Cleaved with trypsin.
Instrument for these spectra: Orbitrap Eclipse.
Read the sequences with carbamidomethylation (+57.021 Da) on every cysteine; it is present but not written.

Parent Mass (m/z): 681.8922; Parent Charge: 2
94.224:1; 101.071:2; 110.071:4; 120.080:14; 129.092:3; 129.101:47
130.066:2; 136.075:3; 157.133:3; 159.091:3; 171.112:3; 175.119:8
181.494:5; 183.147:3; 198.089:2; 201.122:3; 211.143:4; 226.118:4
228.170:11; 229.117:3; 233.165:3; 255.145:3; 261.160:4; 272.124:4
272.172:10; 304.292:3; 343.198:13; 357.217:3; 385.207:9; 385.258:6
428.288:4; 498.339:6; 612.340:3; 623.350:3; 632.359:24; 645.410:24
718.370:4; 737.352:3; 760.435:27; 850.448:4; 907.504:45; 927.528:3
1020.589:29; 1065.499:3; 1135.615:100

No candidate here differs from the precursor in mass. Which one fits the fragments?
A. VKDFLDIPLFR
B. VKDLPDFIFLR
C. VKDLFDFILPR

Answer: C, VKDLFDFILPR. A count of matched b and y ions gives 9 for A, 7 for B and 13 for C.

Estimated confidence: 99%
Peak annotations: 120.080 (immonium F), 175.119 (y1), 201.122 (internal-DL-CO), 211.143 (b2-NH3), 228.170 (b2), 229.117 (internal-DL), 233.165 (internal-LF-CO), 255.145 (y2-NH3), 261.160 (internal-LF), 272.172 (y2), 343.198 (b3), 385.258 (y3), 498.339 (y4), 623.350 (y10-H2O++), 632.359 (y10++), 645.410 (y5), 718.370 (b6), 760.435 (y6), 907.504 (y7), 1020.589 (y8), 1135.615 (y9)